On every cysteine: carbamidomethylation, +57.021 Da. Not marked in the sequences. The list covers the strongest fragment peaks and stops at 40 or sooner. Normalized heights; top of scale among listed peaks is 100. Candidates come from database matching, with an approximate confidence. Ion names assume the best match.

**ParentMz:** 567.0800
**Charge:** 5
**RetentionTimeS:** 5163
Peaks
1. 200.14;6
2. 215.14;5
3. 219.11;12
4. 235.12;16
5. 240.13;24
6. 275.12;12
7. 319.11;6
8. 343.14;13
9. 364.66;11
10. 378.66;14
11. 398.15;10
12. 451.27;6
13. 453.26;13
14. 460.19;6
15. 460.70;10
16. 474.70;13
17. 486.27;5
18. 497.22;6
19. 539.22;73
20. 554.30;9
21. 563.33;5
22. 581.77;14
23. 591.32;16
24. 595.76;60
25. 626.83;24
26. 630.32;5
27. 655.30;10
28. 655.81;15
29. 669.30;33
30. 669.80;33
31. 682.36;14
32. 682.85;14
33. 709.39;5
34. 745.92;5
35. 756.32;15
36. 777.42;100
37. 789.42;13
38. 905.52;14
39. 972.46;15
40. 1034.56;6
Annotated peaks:
- 451.27: y3 +IYR
- 777.42: y6 +PTQ
- 905.52: y7 +K
- 453.26: y7^2+
- 1034.56: y8 +E
- 591.32: y9^2+ +F
- 626.83: y10^2+ +A
- 398.15: b3 +MEH
- 497.22: b4 +V
- 474.70: b8^2+
- 539.22: b9^2+ +E
- 595.76: b10^2+ +L
- 669.30: b11^2+ +F
- 682.36: y11-H2O^2+
- 219.11: internal AF
- 669.80: b11^2+ iso1
- 682.85: y11-H2O^2+ iso1
Top candidate: MEHVQADHELFLQ[Deamidated]AFEKPTQIYR
Match probability: 0.75
Also possible: MEHVQADHELFLQAFEKPTQIYR picked at isotope +1 (prob. 0.20)
Either deamidation, or the instrument picked a heavier isotope.
Precursor neutral mass: 2830.364 Da

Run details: Species of origin: Homo sapiens. The sample: material: cultured cells; fraction: HILIC fraction 14. Proteins were subjected to digestion with trypsin. The data were collected using HCD fragmentation.